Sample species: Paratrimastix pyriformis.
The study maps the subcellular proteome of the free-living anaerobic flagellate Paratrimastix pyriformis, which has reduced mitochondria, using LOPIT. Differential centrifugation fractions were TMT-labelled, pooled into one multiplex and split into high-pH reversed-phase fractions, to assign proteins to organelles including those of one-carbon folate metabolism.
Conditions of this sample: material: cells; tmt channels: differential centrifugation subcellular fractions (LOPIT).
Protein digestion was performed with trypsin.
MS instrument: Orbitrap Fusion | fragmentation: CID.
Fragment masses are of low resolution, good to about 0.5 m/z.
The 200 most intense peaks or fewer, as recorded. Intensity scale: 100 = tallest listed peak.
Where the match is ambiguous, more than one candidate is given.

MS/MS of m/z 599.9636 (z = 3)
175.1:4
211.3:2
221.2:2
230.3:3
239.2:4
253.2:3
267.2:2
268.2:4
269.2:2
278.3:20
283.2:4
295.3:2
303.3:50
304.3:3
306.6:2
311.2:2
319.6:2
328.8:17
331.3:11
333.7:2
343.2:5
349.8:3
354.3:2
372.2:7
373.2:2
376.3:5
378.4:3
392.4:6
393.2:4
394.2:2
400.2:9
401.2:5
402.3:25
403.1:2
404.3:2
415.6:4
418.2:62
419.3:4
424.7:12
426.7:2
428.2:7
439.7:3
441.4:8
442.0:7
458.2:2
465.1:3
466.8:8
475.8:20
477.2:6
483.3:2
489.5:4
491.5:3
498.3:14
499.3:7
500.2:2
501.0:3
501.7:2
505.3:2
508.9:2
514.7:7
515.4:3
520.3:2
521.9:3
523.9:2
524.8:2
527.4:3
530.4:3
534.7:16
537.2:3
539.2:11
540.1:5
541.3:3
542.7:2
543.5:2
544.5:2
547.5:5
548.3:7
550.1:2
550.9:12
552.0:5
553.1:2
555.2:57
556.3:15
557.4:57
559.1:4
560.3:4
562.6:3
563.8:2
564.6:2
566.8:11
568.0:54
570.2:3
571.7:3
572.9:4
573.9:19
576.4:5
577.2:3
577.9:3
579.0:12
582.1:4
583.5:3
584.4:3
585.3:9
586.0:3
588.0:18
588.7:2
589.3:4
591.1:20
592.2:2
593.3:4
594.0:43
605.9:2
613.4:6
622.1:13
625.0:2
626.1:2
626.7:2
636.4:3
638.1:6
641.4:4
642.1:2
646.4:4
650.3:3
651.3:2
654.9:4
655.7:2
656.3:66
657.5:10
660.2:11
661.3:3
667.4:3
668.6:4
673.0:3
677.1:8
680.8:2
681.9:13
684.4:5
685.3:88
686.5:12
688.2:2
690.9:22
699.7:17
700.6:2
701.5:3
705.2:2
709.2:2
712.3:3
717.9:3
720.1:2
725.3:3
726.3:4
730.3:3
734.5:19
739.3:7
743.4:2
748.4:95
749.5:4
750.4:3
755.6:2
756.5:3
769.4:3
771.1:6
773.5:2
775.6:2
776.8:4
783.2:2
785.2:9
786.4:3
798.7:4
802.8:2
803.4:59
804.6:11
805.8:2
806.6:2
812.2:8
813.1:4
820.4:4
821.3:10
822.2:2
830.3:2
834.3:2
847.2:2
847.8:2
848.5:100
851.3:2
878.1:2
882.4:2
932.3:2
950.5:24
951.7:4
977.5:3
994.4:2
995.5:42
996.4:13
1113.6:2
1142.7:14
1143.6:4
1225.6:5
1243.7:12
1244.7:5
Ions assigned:
y1+ 175.1
y4+ 418.2
y5+ 555.2
y5++ 278.3
y6+ 656.3
y6++ 328.8
y7+ 803.4
y7++ 402.3
y8+ 950.5
y8++ 475.8
y9++ 557.4
y10++ 622.1
y13++ 734.5
b1+ 331.3
b2+ 428.2
b5+ 685.3
b6+ 848.5
b7+ 995.5
b7++ 498.3
b8+ 1142.7
b9+ 1243.7
b10++ 690.9
b11++ 748.4
b13++ 812.2
b10-H2O++ 681.9
y3+ or a1+ 303.3
a2+ or y4-H2O+ 400.2
precursor-H2O+++ 594.0
y4+ M+1 419.3
b5+ M+1 686.5
y7+ M+1 804.6
y8+ M+1 951.7
b7+ M+1 996.4
b8+ M+1 1143.6
b9+ M+1 1244.7
Interpretation: [TMT6plex]-TPAGEYFFTHN[Deamidated]GAR
Probability: 99%
Modifications: a TMT 6/10/11-plex tag on the N-terminus and deamidation on N11
Molecular formula: C79[13C]4H117N20[15N]O24
Mass error: +0.3 ppm
Intensity explained: 58%
Taxon: Paratrimastix pyriformis
Precursor neutral mass: 1796.869 Da